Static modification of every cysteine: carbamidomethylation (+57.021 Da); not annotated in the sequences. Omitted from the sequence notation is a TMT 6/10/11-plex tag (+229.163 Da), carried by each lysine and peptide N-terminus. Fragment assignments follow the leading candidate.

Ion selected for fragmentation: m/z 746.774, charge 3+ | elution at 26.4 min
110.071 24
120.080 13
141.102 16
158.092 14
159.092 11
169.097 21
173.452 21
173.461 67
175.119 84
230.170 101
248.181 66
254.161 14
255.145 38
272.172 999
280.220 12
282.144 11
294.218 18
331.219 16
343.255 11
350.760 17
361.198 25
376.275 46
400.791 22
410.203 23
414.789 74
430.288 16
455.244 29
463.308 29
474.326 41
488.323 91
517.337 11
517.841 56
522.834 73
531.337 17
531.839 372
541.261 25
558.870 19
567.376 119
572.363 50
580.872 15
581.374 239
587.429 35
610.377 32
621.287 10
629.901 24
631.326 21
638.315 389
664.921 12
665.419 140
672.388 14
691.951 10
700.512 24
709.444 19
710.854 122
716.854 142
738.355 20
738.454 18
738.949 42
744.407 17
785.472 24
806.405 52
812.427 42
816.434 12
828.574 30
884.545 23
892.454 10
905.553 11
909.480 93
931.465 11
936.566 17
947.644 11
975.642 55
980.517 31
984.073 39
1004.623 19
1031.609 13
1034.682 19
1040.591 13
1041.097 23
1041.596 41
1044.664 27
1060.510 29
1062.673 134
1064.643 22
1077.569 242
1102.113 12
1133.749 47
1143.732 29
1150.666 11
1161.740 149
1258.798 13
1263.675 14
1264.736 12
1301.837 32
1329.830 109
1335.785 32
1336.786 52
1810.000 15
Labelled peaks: y1 (175.119) | y2 (272.172) | y7 (812.427) | y8 (909.480) | y8(2+) (455.244) | y9 (980.517) | y10 (1077.569) | y12 (1263.675) | b1 (587.429) | b1(2+) (294.218) | b2 (700.512) | b2(2+) (350.760) | b3 (828.574) | b3(2+) (414.789) | b4 (975.642) | b4(2+) (488.323) | b5 (1062.673) | b5(2+) (531.839) | b6 (1161.740) | b6(2+) (581.374) | b7 (1258.798) | b7(2+) (629.901) | b8 (1329.830) | b8(2+) (665.419) | b14(2+) (984.073) | y1-NH3 (158.092) | y2-H2O (254.161) | y2-NH3 (255.145) | y8-NH3 (892.454) | b5-H2O (1044.664) | b5-H2O(2+) (522.834) | b6-H2O (1143.732) | b6-H2O(2+) (572.363) | a4 (947.644) | a5 (1034.682) | a6 (1133.749) | a8 (1301.837) | int(PA-CO) (141.102) | int(PA) (169.097) | int(PPS) (282.144) | int(PPSQ) (410.203) | int(PSQLD) (541.261) | int(PPSQLD) (638.315) | Imm-F (120.080) | intact tag (230.170)
Match: KIQFSVPAPPSQLDPR
ID confidence: 99%
Modified residues: only the fixed ones | Matched intensity: 72% | Protein match: Protein phosphatase 1 regulatory subunit 1B (PPP1R1B, Q9UD71) | Species: Homo sapiens
Another precursor seems to contribute: TVQNLVFSK/2 at m/z 747.46, with y1 (376.275) | b2 (430.288) | y2 (463.308) | y3 (610.377) | b4 (672.388) | y4 (709.444) | b5 (785.472) | b6 (884.545) | y6 (936.566) | b7 (1031.609)

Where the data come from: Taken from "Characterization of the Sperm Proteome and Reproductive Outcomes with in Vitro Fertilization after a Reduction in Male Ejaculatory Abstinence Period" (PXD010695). Sample organism: Homo sapiens. Sample details: material: sperm from semen; clinical group: normal. Proteolysis was carried out with trypsin. Fragmentation: HCD; instrument: Orbitrap Fusion.